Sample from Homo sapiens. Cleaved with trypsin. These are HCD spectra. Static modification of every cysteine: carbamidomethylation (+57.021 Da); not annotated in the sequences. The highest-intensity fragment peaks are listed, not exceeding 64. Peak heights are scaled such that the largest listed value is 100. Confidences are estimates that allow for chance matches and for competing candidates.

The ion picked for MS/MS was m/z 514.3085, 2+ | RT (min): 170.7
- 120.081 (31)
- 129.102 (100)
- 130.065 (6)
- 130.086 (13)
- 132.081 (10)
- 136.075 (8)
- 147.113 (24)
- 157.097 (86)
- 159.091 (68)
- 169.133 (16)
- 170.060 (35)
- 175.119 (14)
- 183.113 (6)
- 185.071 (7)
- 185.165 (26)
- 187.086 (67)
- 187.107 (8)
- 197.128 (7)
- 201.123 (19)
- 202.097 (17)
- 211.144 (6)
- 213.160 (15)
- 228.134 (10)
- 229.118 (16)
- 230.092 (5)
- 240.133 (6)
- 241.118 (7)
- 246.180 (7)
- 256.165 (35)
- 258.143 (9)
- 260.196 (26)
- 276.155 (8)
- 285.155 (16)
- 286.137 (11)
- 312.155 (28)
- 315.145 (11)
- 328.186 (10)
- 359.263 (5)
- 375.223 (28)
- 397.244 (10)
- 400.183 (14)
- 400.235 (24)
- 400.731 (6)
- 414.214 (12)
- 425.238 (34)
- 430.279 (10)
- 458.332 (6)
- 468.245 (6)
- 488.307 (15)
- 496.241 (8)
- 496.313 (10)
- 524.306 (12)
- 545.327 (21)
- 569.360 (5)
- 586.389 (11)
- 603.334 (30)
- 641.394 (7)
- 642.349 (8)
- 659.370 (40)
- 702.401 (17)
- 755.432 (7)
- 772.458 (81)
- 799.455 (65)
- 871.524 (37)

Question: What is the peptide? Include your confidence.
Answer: [Carbamyl]-IVLNGIDLK (99%)

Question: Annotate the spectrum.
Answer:
129.10: a1
157.10: b1
772.46: y7
659.37: y6
871.52: y8
256.17: b2
375.22: y3
260.20: y2
147.11: y1
545.33: y5
285.16: int(LNG)
488.31: y4
400.18: int(NGID)
130.09: y1-NH3
286.14: int(GID)
642.35: y6-NH3
755.43: y7-NH3

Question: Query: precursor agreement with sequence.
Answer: Error -4.8 ppm vs. calculated m/z 514.3109.

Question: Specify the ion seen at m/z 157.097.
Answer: The peak at m/z 157.097 comes from b1, that is, the first residue (I), charge 1+.

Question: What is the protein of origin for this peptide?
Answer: UDP-N-acetylglucosamine--peptide N-acetylglucosaminyltransferase 110 kDa subunit (OGT, O15294), residues 734 to 742.